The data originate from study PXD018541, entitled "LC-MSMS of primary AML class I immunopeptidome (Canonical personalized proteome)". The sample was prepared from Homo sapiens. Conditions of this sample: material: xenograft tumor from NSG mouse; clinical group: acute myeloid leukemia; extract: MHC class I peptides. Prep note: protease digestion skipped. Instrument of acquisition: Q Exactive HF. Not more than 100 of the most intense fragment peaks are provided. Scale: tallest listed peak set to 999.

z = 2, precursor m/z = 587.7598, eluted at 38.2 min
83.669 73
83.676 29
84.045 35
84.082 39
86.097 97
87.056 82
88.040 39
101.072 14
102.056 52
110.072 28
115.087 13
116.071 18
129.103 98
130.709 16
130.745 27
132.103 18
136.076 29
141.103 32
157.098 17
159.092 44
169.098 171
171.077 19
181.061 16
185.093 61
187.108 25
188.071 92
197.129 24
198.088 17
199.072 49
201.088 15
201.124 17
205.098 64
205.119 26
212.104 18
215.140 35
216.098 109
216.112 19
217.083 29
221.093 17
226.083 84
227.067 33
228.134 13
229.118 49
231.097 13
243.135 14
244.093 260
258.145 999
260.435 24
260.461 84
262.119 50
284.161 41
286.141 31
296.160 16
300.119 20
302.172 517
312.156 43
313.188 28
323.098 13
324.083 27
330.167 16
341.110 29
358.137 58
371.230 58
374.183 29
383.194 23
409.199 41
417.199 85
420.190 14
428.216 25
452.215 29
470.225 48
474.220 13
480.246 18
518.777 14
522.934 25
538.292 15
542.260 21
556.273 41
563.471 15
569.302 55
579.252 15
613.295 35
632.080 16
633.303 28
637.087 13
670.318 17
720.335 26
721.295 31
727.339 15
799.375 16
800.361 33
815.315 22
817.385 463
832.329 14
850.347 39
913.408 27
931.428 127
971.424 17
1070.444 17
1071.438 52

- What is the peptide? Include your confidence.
  NENPSKDQGW
Match confidence: 99%
Not ruled out: none in contention

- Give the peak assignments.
  Imm-E-H2O: 84.045
Imm-K-NH3: 84.082
a1: 87.056
Imm-D: 88.040
Imm-Q: 101.072
Imm-E: 102.056
Imm-W: 159.092
y1: 205.098
a2: 216.098
b2-H2O: 226.083
b2-NH3: 227.067
b2: 244.093
y2: 262.119
internal PSK: 313.188
b3-NH3: 341.110
b3: 358.137
y7^2: 409.199
internal PSKD: 428.216
internal PSKDQ: 556.273
precursor-NH3^2: 579.252
internal PSKDQG: 613.295
y5: 633.303
b6: 670.318
y6: 720.335
y7-H2O: 799.375
y7-NH3: 800.361
y7: 817.385
b8: 913.408
y8: 931.428

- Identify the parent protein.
  Trinucleotide repeat-containing gene 6B protein (TNRC6B, Q9UPQ9), residues 723 to 732.

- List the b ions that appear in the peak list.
  b2, b3, b6 and b8.

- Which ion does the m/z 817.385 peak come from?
  m/z 817.385 = y7; the last 7 residues (PSKDQGW), charge 1+.

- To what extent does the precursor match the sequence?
  That is an error of 0.0 ppm, since the calculated m/z is 587.7598.